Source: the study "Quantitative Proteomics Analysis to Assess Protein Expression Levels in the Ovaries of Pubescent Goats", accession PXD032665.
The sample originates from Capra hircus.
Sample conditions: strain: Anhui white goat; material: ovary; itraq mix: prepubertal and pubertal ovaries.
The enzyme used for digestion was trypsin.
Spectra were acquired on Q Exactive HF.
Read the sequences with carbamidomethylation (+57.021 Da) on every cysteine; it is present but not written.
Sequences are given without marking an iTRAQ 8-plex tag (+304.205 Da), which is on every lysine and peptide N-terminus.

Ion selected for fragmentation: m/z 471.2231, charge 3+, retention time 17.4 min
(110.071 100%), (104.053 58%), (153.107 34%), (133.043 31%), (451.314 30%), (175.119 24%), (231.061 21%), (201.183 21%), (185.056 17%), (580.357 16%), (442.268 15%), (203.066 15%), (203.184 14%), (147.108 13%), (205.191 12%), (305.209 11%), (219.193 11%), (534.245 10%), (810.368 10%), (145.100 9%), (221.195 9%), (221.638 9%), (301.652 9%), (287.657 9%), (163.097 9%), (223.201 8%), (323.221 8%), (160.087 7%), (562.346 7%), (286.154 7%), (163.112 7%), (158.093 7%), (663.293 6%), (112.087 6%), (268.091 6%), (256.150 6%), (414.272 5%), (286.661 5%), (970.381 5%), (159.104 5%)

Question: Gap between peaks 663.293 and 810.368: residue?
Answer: Gap 147.075: phenylalanine (F), residue mass 147.068.

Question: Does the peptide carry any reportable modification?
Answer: No modification to report.

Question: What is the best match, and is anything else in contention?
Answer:
1) HCFECAQR (good, 95%)

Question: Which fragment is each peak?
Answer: 110.071 -> immonium H; 112.087 -> immonium R-NH3; 133.043 -> immonium C(cam); 158.093 -> y1-NH3; 175.119 -> y1; 221.638 -> b1++; 286.154 -> y2-NH3; 301.652 -> b2++; 305.209 -> cleaved tag; 414.272 -> a1; 442.268 -> b1; 534.245 -> y4; 663.293 -> y5; 810.368 -> y6; 970.381 -> y7

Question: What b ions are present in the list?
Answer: b1 and b2.

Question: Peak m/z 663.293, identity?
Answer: m/z 663.293, ion y5, the last 5 residues (ECAQR), charge 1+.

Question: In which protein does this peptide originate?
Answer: Arf-GAP domain-containing protein (A0A8C2S6X9), residues 43 to 50; the same sequence is also encoded elsewhere (other genes: 4).

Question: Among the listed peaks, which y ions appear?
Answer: y1, y4, y5, y6 and y7.